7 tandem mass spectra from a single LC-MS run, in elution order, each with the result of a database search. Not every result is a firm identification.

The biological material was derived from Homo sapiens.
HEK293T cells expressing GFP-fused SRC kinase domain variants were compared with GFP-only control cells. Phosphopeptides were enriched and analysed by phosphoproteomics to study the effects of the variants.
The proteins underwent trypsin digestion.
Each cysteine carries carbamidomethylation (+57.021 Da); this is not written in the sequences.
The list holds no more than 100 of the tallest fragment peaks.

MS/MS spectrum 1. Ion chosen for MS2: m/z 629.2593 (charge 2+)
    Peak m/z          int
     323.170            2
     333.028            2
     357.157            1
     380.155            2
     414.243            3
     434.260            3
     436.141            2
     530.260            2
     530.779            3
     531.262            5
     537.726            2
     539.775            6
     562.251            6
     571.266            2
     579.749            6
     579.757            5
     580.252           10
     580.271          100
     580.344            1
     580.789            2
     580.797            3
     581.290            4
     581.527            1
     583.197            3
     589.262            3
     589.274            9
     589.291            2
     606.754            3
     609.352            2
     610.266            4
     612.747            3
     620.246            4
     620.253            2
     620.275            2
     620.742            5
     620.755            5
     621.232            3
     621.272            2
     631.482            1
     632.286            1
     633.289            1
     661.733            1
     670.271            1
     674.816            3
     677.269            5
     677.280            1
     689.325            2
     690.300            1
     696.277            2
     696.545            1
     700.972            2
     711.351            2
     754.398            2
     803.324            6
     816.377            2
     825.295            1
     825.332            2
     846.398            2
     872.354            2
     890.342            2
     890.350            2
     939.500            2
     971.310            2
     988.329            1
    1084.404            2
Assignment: LRSGS[+79.9663]DEEER (90%); LRS[+79.9663]GSDEEER (10%)
Positional isomers that this scan does not fully resolve.
Elemental formula: C45H77N16O24P
Mass error: +0.5 ppm
Source protein: Lateral signaling target protein 2 homolog (ZFYVE28, Q9HCC9)
Peaks accounted for (best match):
414.24	b4+
562.25	y4+
580.27	precursor-H3PO4++
620.25	precursor-H2O++
620.74	precursor-NH3++
677.27	y5+
696.28	b6+
803.32	y7-H3PO4+
890.35	y8-H3PO4+
971.31	y8-NH3+
988.33	y8+

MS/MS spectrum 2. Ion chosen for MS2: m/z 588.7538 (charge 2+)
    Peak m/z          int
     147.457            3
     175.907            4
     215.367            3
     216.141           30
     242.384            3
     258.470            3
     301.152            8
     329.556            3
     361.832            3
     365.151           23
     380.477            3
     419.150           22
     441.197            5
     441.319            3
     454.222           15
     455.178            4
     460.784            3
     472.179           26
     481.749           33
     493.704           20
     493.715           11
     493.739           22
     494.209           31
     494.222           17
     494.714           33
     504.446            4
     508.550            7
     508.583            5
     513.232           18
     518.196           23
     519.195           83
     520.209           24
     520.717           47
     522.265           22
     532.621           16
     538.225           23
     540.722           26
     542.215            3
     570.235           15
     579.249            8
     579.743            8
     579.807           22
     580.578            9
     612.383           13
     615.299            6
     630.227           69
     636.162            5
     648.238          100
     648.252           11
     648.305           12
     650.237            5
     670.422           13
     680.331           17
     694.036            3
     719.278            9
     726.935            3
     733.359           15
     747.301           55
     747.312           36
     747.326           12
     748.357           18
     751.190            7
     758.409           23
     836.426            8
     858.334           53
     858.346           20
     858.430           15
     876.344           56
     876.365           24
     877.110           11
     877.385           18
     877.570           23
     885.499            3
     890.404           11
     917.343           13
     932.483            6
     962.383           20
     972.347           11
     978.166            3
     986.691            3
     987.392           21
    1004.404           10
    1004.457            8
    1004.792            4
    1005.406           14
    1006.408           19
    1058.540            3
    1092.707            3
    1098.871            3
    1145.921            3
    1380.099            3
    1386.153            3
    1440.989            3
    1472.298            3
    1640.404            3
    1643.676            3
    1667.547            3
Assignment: TAQEVETY[+79.9663]R (99%)
Elemental formula: C46H74N13O21P
Mass error: +6.0 ppm
Source protein: Probable ATP-dependent RNA helicase DDX5 (DDX5, P17844)
Peaks accounted for:
301.15	b3+
365.15	y5-H2O++
493.70	y7-H2O++
519.20	y3+
538.23	y8++
579.74	precursor-H2O++
630.23	y4-H2O+
648.24	y4+
747.31	y5+
858.33	y6-H2O+
876.34	y6+
1004.40	y7+

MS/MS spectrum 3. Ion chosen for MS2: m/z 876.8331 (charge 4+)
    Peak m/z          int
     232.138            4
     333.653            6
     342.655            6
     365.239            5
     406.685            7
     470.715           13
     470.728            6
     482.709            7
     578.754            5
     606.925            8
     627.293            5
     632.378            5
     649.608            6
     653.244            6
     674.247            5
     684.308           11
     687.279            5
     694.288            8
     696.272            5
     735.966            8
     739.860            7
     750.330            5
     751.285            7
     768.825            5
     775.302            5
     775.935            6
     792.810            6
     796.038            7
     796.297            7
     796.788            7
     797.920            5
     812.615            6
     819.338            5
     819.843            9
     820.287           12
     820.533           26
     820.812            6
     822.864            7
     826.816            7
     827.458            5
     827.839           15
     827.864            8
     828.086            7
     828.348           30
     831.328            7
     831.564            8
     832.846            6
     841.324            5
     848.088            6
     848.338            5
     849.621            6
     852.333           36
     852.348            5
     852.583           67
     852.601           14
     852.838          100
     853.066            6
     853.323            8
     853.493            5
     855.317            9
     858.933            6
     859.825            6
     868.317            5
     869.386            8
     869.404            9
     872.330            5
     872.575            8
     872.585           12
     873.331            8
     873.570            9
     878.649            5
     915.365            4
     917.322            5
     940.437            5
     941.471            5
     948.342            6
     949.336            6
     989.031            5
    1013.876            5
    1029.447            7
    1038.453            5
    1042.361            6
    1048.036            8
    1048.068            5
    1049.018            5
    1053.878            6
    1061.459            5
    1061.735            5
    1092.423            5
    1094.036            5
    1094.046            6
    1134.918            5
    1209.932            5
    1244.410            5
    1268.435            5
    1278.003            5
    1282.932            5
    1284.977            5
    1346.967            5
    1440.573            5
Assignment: LIHGEDS[+79.9663]DSEGEEEGRGSS[+79.9663]GCSEAGGAGHEEGR (25%); LIHGEDS[+79.9663]DSEGEEEGRGS[+79.9663]SGCSEAGGAGHEEGR (15%); LIHGEDSDS[+79.9663]EGEEEGRGSS[+79.9663]GCSEAGGAGHEEGR (15%); LIHGEDS[+79.9663]DS[+79.9663]EGEEEGRGSSGCSEAGGAGHEEGR (10%)
Positional isomers that this scan does not fully resolve.
Peaks accounted for (best match):
232.14	y2+
333.65	y6-H2O++
342.66	y6++
406.69	y8++
470.72	y10++
578.75	y12++
627.29	y5+
684.31	y6+
687.28	y14++
812.62	b22+++
820.29	y31++++
820.53	y31++++ isotope
852.33	precursor-H3PO4++++
852.35	y9-NH3+
852.58	precursor-H3PO4++++ isotope
852.84	precursor-H3PO4++++ 2nd isotope
853.32	y25+++
869.39	y9+
872.33	precursor-H2O++++
872.58	precursor-NH3++++
872.59	precursor-H2O++++ isotope
917.32	b26+++
940.44	y10+
1013.88	y20++
1282.93	b23++
1346.97	b25++

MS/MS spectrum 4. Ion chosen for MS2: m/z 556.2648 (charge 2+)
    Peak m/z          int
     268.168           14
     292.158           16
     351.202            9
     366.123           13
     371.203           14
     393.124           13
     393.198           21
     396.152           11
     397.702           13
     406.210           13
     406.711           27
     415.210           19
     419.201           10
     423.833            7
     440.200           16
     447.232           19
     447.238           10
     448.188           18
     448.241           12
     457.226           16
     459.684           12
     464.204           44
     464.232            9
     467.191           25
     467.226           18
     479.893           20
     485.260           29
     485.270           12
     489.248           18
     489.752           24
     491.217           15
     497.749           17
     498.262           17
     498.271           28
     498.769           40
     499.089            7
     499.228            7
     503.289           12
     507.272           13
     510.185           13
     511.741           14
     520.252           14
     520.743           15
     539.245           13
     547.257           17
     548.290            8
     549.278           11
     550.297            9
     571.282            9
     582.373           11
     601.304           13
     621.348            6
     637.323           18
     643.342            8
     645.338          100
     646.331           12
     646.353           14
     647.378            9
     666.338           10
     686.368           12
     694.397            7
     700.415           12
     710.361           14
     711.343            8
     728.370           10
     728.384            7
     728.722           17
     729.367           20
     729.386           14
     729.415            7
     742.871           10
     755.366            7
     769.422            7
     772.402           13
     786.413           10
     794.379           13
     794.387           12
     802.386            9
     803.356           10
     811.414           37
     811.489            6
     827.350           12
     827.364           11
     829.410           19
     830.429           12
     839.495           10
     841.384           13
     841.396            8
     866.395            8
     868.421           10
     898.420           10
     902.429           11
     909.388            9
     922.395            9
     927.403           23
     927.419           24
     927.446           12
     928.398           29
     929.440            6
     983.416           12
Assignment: ALTT[+79.9663]PTHYK (65%); ALT[+79.9663]TPTHYK (35%)
Positional isomers that this scan does not fully resolve.
Source protein: Nuclear pore complex protein Nup98-Nup96 (NUP98, P52948)
Peaks accounted for (best match):
268.17	b3-H2O+
396.15	LTT[+79.9663] internal
415.21	y7-H3PO4++
447.24	y3+
464.20	y7++
467.19	b4+
499.23	PTHY internal
507.27	precursor-H3PO4++
511.74	y8-H2O++
520.74	y8++
547.26	precursor-H2O++
548.29	y4+
645.34	y5+
728.37	y6-H3PO4+
909.39	y7-H2O+
927.40	y7+

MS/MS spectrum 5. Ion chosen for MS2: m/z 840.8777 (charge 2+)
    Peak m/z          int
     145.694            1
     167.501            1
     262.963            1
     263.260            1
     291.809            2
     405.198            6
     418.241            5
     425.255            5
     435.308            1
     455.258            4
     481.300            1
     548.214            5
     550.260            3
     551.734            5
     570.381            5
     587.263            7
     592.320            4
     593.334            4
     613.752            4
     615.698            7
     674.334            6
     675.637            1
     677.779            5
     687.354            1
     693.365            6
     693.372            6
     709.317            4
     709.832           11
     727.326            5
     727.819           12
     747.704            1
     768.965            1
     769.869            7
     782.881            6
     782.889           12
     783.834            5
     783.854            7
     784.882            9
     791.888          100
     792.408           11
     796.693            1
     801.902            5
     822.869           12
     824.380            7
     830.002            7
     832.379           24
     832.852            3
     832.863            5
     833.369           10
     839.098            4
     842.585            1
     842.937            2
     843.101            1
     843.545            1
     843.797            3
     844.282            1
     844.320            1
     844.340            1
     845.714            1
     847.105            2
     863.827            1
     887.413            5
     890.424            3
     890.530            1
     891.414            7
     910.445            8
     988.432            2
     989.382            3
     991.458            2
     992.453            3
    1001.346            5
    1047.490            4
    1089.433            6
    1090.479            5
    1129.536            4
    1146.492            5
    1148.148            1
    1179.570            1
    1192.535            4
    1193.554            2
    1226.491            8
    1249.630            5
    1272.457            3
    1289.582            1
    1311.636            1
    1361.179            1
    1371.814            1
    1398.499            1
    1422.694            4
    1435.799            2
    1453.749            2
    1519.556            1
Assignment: NIVQHTTDS[+79.9663]SLEEK (50%); NIVQHTTDSS[+79.9663]LEEK (40%); NIVQHTT[+79.9663]DSSLEEK (5%)
Positional isomers that this scan does not fully resolve.
Source protein: ESF1 homolog (ESF1, Q9H501)
Peaks accounted for (best match):
405.20	y3+
455.26	b4+
592.32	b5+
613.75	y10++
674.33	y6-H3PO4+
677.78	y11++
693.37	b6+
783.85	y13++
791.89	precursor-H3PO4++
991.46	y9-H3PO4+
1089.43	y9+
1226.49	y10+

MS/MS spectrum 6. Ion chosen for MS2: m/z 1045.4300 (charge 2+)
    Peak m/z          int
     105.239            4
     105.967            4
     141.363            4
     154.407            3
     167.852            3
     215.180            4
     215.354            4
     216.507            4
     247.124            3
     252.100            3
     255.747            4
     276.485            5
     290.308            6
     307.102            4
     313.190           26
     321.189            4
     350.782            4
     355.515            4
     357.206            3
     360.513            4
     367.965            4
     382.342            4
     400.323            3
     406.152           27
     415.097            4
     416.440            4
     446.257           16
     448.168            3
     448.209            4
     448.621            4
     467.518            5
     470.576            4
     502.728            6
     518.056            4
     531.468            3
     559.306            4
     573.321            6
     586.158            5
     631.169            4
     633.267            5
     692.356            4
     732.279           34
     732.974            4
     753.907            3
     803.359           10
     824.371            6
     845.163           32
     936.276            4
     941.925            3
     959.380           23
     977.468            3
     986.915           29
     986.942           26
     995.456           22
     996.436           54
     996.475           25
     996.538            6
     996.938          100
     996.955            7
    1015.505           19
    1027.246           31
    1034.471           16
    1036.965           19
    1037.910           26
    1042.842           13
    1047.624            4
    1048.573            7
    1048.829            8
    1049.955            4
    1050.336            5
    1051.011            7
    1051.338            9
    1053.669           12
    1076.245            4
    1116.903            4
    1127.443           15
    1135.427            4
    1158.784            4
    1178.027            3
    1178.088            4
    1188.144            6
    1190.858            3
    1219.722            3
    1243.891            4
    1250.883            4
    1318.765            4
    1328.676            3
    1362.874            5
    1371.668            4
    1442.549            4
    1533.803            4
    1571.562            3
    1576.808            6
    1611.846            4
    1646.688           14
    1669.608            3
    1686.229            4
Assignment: KDSNELSDS[+79.9663]AGEEDSADLK (25%); KDSNELS[+79.9663]DSAGEEDSADLK (25%); GRCESGRCMCWPGYTGR (10%)
Peaks accounted for (best match):
446.26	y4+
996.44	precursor-H3PO4++
996.94	precursor-H3PO4++ isotope
1034.47	y10+
1127.44	b10+
1442.55	b13+

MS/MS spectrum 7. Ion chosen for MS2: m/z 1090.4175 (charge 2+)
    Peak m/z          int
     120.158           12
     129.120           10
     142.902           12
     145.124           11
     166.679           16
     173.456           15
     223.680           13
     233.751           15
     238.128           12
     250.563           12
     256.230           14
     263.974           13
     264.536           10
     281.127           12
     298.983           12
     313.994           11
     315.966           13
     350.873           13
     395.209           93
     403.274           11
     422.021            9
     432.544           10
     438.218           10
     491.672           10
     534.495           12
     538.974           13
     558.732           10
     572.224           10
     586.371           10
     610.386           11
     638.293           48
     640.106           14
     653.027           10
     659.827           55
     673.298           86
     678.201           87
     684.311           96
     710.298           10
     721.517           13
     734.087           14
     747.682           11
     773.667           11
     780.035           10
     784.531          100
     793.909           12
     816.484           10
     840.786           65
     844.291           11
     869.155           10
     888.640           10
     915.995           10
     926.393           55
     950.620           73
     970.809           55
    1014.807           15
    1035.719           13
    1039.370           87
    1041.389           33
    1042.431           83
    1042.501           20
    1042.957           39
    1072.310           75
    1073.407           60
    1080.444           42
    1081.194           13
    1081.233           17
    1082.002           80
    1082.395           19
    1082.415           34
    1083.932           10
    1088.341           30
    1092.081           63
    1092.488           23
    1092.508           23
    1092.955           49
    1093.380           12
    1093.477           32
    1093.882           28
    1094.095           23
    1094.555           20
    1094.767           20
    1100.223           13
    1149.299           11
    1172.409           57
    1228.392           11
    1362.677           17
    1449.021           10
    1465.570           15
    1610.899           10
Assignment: DAEDAVY[+79.9663]GRDGYDYDGYR (50%); DAEDAVYGRDGY[+79.9663]DYDGYR (10%)
Positional isomers that this scan does not fully resolve.
Peaks accounted for (best match):
395.21	y3+
673.30	y5+
844.29	b7+
1039.37	b9-H2O+
1172.41	b10+